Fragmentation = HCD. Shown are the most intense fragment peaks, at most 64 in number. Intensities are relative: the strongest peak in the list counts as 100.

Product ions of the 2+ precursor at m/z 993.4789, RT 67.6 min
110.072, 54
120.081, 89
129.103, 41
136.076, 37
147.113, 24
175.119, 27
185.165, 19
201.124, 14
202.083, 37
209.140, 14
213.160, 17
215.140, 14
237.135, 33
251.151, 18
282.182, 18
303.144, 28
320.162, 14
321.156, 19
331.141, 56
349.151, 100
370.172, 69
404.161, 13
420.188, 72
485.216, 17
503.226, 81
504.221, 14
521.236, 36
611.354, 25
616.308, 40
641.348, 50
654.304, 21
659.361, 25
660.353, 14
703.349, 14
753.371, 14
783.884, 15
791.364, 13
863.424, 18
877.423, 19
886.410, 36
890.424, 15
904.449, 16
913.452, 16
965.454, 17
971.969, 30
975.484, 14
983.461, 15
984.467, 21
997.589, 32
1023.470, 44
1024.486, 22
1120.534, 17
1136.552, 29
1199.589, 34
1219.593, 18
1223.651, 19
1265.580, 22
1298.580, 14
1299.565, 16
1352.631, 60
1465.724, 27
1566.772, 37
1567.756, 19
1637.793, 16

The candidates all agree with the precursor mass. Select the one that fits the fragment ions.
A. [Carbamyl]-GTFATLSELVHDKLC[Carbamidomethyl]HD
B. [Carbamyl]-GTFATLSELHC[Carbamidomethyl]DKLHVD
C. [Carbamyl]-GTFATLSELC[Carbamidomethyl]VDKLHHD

B; [Carbamyl]-GTFATLSELHC[Carbamidomethyl]DKLHVD.

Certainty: 90%
Assigned peaks: 110.072 -> immonium H; 120.081 -> immonium F; 201.124 -> internal LS; 202.083 -> b2; 209.140 -> internal HV-CO; 215.140 -> internal TL; 237.135 -> internal HV; 251.151 -> internal LH; 320.162 -> internal TFA; 321.156 -> a3; 331.141 -> b3-H2O; 349.151 -> b3; 370.172 -> y3; 404.161 -> internal C[Carbamidomethyl]DK; 420.188 -> b4; 503.226 -> b5-H2O; 521.236 -> b5; 611.354 -> y5; 616.308 -> b6-H2O; 703.349 -> b7-H2O; 783.884 -> y13++; 877.423 -> b15++; 886.410 -> y7; 984.467 -> precursor-H2O++; 1023.470 -> y8; 1136.552 -> y9; 1352.631 -> y11; 1465.724 -> y12; 1566.772 -> y13; 1637.793 -> y14